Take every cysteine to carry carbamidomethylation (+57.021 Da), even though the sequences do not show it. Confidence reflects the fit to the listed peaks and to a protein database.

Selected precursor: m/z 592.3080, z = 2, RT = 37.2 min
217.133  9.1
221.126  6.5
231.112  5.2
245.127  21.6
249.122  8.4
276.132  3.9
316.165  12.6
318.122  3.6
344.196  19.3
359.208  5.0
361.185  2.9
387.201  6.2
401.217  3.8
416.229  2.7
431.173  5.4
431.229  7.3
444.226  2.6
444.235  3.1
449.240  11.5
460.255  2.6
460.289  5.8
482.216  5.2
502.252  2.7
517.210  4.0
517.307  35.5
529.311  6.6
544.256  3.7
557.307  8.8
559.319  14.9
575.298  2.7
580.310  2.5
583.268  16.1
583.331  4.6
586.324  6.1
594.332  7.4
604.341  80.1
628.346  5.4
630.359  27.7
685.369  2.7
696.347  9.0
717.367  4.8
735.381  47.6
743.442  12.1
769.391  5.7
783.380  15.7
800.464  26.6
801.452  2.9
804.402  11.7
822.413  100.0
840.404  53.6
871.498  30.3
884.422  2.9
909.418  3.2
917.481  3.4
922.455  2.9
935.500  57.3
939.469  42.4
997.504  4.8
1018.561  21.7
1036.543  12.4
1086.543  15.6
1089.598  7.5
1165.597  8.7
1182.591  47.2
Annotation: 460.289 = y4, 517.307 = y5 +G, 604.341 = y6 +S, 735.381 = y7 +M, 822.413 = y8 +S, 935.500 = y9 +L, 1036.543 = y10 +T, 249.122 = b2 +FT, 449.240 = b4 +LS, 586.324 = y6-H2O, 717.367 = y7-H2O, 804.402 = y8-H2O, 917.481 = y9-H2O, 231.112 = b2-H2O, 344.196 = b3-H2O, 431.229 = b4-H2O, 221.126 = a2
Best candidate: FTLSMSGATLR
Probability correct: 0.99
Also possible: none
Error: -4.4 ppm
Share of listed intensity explained: 45%
Bond coverage: 7 of 10
Source protein: Type I secretion protein CdzA, transmembrane ATPase/peptidase (cdzA, A0A0H3C646)
Order taken from the database: A8-R11

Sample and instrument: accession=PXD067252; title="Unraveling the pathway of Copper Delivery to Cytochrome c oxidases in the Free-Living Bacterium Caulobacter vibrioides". Sampled organism(s): Caulobacter vibrioides NA1000. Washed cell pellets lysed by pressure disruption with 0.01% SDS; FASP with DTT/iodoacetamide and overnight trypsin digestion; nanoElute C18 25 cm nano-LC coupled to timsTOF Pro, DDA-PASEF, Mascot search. Sample conditions: strain: NA1000; material: whole cells. Digestion protease: trypsin. MS used: timsTOF Pro.